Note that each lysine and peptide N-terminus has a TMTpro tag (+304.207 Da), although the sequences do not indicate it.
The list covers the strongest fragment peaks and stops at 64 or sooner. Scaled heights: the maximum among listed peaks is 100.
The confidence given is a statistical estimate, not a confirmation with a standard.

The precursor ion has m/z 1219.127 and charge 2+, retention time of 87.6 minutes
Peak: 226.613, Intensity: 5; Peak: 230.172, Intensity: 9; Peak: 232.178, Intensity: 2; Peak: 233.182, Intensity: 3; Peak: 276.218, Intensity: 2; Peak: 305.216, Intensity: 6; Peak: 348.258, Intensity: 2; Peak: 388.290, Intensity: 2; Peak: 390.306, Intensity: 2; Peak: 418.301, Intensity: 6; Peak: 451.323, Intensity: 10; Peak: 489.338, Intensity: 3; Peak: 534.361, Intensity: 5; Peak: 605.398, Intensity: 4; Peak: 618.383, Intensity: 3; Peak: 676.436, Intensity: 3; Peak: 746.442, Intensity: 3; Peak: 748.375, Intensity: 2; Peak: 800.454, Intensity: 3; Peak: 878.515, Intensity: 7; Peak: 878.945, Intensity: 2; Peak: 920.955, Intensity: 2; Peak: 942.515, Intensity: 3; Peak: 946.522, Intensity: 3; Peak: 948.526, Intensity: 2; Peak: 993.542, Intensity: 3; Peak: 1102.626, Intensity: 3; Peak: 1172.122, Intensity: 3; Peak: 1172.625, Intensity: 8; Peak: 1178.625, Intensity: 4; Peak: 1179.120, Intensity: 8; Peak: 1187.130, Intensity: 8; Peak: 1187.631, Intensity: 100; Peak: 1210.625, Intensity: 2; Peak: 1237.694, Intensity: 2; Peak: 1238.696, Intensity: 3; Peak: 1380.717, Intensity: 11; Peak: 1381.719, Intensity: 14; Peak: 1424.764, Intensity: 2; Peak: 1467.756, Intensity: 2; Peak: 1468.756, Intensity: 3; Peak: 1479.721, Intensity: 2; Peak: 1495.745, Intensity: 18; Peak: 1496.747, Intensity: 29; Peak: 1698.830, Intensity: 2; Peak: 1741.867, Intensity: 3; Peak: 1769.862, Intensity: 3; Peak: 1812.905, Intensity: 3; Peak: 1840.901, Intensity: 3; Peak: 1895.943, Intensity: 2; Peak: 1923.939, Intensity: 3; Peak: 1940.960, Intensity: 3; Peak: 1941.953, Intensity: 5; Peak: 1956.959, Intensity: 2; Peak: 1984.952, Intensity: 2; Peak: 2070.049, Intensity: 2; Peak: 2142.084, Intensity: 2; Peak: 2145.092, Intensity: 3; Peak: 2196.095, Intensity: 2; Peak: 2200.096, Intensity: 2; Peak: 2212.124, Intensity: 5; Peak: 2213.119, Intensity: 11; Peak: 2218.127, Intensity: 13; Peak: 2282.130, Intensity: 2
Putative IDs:
#1 LAEQAERYDDMASAMK (30%)
#2 LAEQAERYDDM[+15.9949]AAAMK (30%)
#3 LAEQAERYDDMAAAM[+15.9949]K (25%)
Observed mass: 2436.239 Da
Fragment assignments (first sequence): 451.323 = y1; 942.515 = y6; 418.301 = b1; 489.338 = b2; 618.383 = b3; 746.442 = b4; 946.522 = b6; 1102.626 = b7; 1380.717 = b9; 1495.745 = b10; 748.375 = b10(2+); 800.454 = b5-NH3; 390.306 = a1; 1467.756 = a10; 1210.625 = precursor-NH3(2+); 305.216 = whole tag; 1381.719 = b9+i; 1468.756 = a10+i; 1496.747 = b10+i

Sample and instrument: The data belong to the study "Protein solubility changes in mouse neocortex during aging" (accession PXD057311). Species: Mus musculus. The sample: run type: fraction series; material: neocortex; fraction: basic pH fraction 64. The peptides come from proteins digested with trypsin. MS2 spectra: HCD, acquired on Orbitrap Exploris 480.